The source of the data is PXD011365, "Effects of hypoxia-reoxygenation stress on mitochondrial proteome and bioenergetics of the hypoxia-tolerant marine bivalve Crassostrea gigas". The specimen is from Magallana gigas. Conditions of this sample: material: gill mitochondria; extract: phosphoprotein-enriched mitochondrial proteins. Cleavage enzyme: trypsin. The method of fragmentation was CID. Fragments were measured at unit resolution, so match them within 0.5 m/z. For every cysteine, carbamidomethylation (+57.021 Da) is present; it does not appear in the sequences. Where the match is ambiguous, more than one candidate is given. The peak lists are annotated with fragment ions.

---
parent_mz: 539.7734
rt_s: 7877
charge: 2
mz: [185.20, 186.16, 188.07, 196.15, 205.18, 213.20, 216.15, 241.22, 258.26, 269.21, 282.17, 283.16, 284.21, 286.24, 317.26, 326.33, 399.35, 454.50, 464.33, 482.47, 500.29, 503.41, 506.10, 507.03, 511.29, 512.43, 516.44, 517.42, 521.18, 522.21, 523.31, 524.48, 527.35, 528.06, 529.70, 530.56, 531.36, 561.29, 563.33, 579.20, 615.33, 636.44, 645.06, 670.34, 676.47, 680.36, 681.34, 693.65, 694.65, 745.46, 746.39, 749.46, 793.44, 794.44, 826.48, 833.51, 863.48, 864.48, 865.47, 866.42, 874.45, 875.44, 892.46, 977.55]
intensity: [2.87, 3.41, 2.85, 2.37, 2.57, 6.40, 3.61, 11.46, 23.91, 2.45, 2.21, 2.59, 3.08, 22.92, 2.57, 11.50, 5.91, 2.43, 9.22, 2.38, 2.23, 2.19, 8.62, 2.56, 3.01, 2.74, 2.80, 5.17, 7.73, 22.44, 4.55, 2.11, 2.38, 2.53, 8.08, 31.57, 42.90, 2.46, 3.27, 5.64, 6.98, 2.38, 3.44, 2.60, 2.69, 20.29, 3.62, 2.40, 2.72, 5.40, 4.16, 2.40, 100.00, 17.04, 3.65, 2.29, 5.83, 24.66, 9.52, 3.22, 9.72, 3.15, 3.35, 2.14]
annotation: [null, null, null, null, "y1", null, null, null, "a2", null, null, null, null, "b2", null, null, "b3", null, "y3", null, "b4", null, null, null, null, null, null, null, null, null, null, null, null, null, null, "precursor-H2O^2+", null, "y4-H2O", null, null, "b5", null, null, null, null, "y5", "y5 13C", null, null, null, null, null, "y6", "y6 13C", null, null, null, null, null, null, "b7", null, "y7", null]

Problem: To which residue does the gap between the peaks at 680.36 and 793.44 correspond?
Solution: The spacing of 113.08 matches leucine or isoleucine (L/I), whose residue mass is 113.08.

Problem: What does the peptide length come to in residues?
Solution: Peptide length = 8 residues.

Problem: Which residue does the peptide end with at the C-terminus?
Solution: Tryptophan (W)

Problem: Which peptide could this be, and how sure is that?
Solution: WVLTDMKW - confident

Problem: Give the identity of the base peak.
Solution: What appears at m/z 793.44 is y6, namely the last 6 residues (LTDMKW), charge 1+.

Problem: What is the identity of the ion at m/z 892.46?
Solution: That peak, m/z 892.46, is y7: the last 7 residues (VLTDMKW), charge 1+.

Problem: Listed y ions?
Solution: y1, y3, y5, y6 and y7.

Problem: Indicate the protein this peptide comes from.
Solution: Polypeptide N-acetylgalactosaminyltransferase (A0A8W8MGG8), residues 611 to 618.